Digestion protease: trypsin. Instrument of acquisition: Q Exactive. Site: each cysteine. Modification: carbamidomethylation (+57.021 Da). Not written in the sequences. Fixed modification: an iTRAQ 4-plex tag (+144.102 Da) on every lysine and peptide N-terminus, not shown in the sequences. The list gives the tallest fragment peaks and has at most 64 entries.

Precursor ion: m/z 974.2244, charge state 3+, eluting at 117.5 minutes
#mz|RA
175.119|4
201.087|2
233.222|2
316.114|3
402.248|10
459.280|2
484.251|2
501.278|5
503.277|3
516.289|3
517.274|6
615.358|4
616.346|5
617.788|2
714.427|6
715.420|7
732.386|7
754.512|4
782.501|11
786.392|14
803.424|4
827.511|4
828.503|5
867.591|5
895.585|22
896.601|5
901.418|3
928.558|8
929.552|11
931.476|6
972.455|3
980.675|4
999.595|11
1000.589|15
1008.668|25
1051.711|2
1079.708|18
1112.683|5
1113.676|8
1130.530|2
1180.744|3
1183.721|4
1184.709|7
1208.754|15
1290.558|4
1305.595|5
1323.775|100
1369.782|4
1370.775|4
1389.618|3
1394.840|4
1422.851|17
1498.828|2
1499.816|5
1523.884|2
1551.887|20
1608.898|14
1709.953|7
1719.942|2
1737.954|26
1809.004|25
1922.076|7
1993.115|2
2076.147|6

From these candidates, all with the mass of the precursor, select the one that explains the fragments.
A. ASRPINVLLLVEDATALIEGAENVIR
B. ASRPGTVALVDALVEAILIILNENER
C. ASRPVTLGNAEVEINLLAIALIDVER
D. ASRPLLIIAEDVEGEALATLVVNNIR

D.

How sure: 0.99
Fragment matches:
ion	m/z
b11	1323.78
b15	1737.95
b16	1809.00
b8	1008.67
b7	895.59
b13	1551.89
b9	1079.71
b12	1422.85
b10	1208.75
b14	1608.90
b6	782.50
y9	999.60
y3	402.25
y8	928.56
a15	1709.95
b17	1922.08
y6	714.43
b19-H2O	2076.15
a7	867.59
y10	1112.68
y5	615.36
y13 iso1	1370.78
y7	827.51
y11	1183.72
a8	980.68
y1	175.12
y13	1369.78
int(AED)	316.11
y4	516.29
b15-H2O	1719.94
b18	1993.12
y14	1498.83
a13	1523.88
b3	459.28
a9	1051.71
int(AE)	201.09